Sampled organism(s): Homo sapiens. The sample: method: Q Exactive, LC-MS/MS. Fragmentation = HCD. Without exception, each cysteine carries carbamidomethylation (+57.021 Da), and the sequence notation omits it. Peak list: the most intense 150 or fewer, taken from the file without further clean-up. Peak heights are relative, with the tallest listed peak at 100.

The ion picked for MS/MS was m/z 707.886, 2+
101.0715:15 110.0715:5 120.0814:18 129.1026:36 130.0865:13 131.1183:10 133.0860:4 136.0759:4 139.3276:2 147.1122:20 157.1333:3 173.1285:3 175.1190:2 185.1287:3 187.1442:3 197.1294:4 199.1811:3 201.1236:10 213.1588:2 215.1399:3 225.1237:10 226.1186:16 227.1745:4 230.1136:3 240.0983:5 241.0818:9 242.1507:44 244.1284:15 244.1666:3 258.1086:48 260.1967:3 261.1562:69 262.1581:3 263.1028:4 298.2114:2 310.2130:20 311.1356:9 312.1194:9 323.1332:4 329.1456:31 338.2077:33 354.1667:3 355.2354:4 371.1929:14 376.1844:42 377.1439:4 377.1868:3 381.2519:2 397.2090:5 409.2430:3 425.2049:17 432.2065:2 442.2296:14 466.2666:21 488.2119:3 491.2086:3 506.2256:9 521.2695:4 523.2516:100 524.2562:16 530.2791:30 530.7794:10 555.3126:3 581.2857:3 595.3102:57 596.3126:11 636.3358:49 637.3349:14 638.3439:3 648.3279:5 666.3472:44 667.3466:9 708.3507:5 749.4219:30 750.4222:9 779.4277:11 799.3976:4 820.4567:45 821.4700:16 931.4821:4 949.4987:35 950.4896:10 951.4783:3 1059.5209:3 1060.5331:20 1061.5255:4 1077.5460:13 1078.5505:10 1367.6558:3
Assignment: [-17.0265]-QLIQEALIFDNK - confident, 99%
Formula: C65H103N15O20; Calculated monoisotopic mass: 1413.7504 Da; Share of listed intensity explained: 83%; Order not shown by the fragments: Q1-L2
Explained peaks: 101.07 (imm(Q)); 120.08 (imm(F)); 129.10 (y1-H2O); 130.09 (y1-NH3); 147.11 (y1); 157.13 (internal AL-CO); 185.13 (internal AL); 197.13 (a2); 199.18 (internal LI-CO); 225.12 (b2); 227.17 (internal LI); 230.11 (internal QE-CO); 240.10 (internal QE-H2O); 242.15 (internal IQ); 244.13 (y2-NH3); 258.11 (internal QE); 261.16 (y2); 262.16 (y2 iso1); 263.10 (internal FD); 298.21 (internal ALI); 310.21 (a3); 311.14 (internal QEA-H2O); 329.15 (internal QEA); 338.21 (b3); 355.24 (internal LIQ); 371.19 (internal IQE); 376.18 (y3); 377.14 (internal FDN); 377.19 (y3 iso1); 442.23 (internal IQEA); 466.27 (b4); 506.23 (y4-NH3); 523.25 (y4); 524.26 (y4 iso1); 530.28 (y9-H2O^2); 530.78 (y9-H2O^2 iso1); 595.31 (b5); 596.31 (b5 iso1); 636.34 (y5); 637.33 (y5 iso1); 638.34 (y5 iso2); 666.35 (b6); 667.35 (b6 iso1); 749.42 (y6); 750.42 (y6 iso1); 779.43 (b7); 820.46 (y7); 931.48 (y8-H2O); 949.50 (y8); 1060.53 (y9-NH3)